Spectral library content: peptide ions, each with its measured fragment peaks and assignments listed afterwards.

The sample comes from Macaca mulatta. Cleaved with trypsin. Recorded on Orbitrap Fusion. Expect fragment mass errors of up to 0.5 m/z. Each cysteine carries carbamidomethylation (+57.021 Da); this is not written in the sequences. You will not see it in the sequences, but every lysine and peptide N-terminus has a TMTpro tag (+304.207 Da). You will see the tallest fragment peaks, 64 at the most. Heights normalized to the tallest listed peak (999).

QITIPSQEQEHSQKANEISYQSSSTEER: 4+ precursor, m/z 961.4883
546.32	163	b2
647.34	179	b3
742.46	206	b4-H2O
748.53	193	b14³⁺
760.42	639	b4
761.43	386	b4 iso1
772.36	316	b15³⁺
790.32	154	?
795.23	416	y7
795.92	170	y18³⁺
796.26	168	?
798.45	260	b11²⁺
799.43	327	?
810.03	152	?
810.44	146	?
853.43	858	b17³⁺
854.05	232	?
854.46	174	?
881.85	276	?
882.82	187	?
891.03	999	b18³⁺
891.57	254	?
906.45	238	?
914.04	207	?
914.86	173	?
919.76	150	?
920.20	154	?
920.79	173	?
923.32	247	y8
952.98	162	?
953.41	255	?
969.11	217	?
1017.19	308	y15²⁺
1017.54	357	?
1018.03	329	?
1028.84	349	y24³⁺
1029.25	442	?
1086.42	287	y9
1088.39	160	?
1091.31	373	?
1098.31	279	?
1115.90	151	?
1124.99	283	y17²⁺
1125.53	200	?
1138.77	150	?
1173.42	380	y10
1174.49	572	?
1175.39	219	?
1181.22	148	?
1193.67	209	?
1205.63	205	b16-H2O²⁺
1223.36	231	?
1224.10	332	?
1224.75	316	?
1225.25	171	?
1228.56	567	?
1229.81	400	?
1230.22	469	?
1230.59	299	?
1249.26	152	?
1286.62	167	y11
1542.64	270	y24²⁺
1543.17	410	?
1543.69	150	?
Confidence: 0.99

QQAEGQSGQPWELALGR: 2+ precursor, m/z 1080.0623
433.31	153	b1
434.25	101	?
529.36	162	y5
561.29	215	b2
632.36	190	b3
658.36	81	y6
761.40	585	b4
762.31	116	b4 iso1
818.28	63	b5
908.48	68	?
918.49	66	a6
941.50	925	y8
941.94	82	?
942.45	499	?
943.42	109	?
946.44	300	b6
947.39	102	b6 iso1
1033.49	138	b7
1039.82	83	?
1048.46	415	?
1049.04	323	?
1062.52	62	a8
1063.27	82	?
1071.56	264	?
1072.07	165	?
1126.59	157	y10
1127.65	90	y10 iso1
1190.60	72	a9
1213.56	280	y11
1214.60	207	y11 iso1
1218.53	999	b9
1219.67	592	b9 iso1
1341.65	63	y12
1398.64	558	y13
1399.60	532	y13 iso1
1400.66	77	?
1501.69	76	b11
1502.54	89	?
1509.56	63	?
1510.67	67	y14-NH3
1527.74	263	y14
1528.80	96	y14 iso1
1598.76	133	y15
1599.71	287	?
1630.65	181	b12
1631.66	131	b12 iso1
1662.64	65	?
1709.81	84	y16-NH3
1710.71	79	y16-NH3 iso1
1726.87	233	y16
1727.89	294	y16 iso1
1743.76	96	b13
1744.70	102	b13 iso1
1814.74	72	b14
1815.78	88	b14 iso1
1928.09	146	b15
1928.91	103	b15 iso1
1929.93	104	?
1930.99	111	?
1986.22	67	?
1996.96	62	?
1998.05	245	?
1999.03	310	?
1999.88	228	?
Confidence: 0.99